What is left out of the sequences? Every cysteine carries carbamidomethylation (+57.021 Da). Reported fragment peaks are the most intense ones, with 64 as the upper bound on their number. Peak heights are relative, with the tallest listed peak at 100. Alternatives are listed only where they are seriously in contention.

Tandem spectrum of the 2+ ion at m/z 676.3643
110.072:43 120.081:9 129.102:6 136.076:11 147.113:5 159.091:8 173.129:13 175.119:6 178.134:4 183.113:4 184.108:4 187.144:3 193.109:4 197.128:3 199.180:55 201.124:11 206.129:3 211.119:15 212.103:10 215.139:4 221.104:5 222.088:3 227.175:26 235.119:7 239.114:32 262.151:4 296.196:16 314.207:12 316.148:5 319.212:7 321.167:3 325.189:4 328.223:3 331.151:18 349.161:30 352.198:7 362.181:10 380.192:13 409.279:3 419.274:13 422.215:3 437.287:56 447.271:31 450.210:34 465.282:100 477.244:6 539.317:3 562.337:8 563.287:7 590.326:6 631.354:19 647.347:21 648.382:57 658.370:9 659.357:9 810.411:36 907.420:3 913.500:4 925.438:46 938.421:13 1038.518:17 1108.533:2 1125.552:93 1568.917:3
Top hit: LISLDYGSQLSR
How sure: high, 99%
Mods: none
Elemental formula: C59H98N16O20
Monoisotopic mass: 1350.7143 Da
Mass error: -0.2 ppm
Intensity explained: 35%
Neutral mass: 1350.714 Da
Fragment assignments:
175.12 → y1+
262.15 → y2+
590.33 → y5+
647.35 → y6+
810.41 → y7+
925.44 → y8+
1038.52 → y9+
1125.55 → y10+
227.18 → b2+
314.21 → b3+
907.42 → y8-H2O+
1108.53 → y10-NH3+
296.20 → b3-H2O+
409.28 → b4-H2O+
199.18 → a2+
316.15 → int(SLD)
136.08 → immonium Y

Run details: Sample organism: Flavobacterium johnsoniae. The study asks which PorP/SprF-like shuttle proteins recognize Type B C-terminal domains (CTDs) of type IX secretion substrates in Flavobacterium johnsoniae. Strains producing sfGFP fused to various CTDs, or periplasmic sfGFP as a control, were cross-linked and anti-GFP pull-downs were analysed by label-free quantitative proteomics, with three biological replicates each injected three times. Recorded for this sample: strain: CJ1827 (streptomycin-resistant derivative of ATCC 17061); material: cell lysate; medium: Casitone Yeast Extract (CYE); extract: anti-GFP co-immunoprecipitation after DSSO cross-linking. Digestion of the proteins employed trypsin. Instrument: Q Exactive Plus. The peak lists were processed by MaxQuant, which moves fragments of known charge to their 1+ m/z.